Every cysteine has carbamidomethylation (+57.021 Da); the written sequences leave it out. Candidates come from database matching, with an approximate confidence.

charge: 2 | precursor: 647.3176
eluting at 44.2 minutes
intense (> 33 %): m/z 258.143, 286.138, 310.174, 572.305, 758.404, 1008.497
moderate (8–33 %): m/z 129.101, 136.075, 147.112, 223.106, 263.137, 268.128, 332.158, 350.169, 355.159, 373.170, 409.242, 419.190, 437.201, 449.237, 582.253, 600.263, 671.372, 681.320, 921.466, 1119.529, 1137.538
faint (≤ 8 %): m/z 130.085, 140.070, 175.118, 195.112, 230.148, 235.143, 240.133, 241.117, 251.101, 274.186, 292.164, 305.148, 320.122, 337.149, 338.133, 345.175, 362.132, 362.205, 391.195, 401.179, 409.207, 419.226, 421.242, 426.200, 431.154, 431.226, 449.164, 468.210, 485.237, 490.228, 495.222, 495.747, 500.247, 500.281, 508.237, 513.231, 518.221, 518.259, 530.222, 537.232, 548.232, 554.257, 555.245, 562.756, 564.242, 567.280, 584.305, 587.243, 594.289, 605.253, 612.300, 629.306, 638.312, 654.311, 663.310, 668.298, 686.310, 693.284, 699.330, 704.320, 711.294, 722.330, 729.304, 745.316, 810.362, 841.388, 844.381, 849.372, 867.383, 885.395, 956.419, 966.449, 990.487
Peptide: K[Formyl]ESYSVYVYK (confidence 0.85) or something unlisted (confidence 0.15)
Molecular formula: C61H88N12O19
Cleavages seen: 9 of 9
Neutral mass: 1292.621 Da
Residues the ladder does not order: none
Peak identities: y1 at 147.112; y2 at 310.174; y3 at 409.242; y4 at 572.305; y5 at 671.372; y6 at 758.404; y7 at 921.466; y8 at 1008.497; y9 at 1137.538; b2 at 286.138; b3 at 373.170; b6 at 722.330; b7 at 885.395; y1-NH3 at 130.085; y2-H2O at 292.164; y8-H2O at 990.487; y8-H2O^2 at 495.747; y9-H2O at 1119.529; b2-H2O at 268.128; b3-H2O at 355.159; b4-H2O at 518.221; b5-H2O at 605.253; b6-H2O at 704.320; b7-H2O at 867.383; b8-H2O at 966.449; a1 at 129.101; a2 at 258.143; a3 at 345.175; precursor-H2O^2 at 638.312; internal SY-CO at 223.106; internal VY-CO at 235.143; internal SY at 251.101; internal VY at 263.137; internal SYS-H2O at 320.122; internal YSV-H2O at 332.158; internal SYS at 338.133; internal YSV at 350.169; internal VYV at 362.205; internal YVY at 426.200; internal SYSV at 437.201; internal SVYV at 449.237; internal YSVY at 513.231; imm(Y) at 136.075

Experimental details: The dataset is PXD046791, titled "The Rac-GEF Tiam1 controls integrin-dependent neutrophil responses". Species: Mus musculus. The protein sample was treated with trypsin for digestion. Mass spectrometer Orbitrap Fusion Lumos, fragmentation HCD.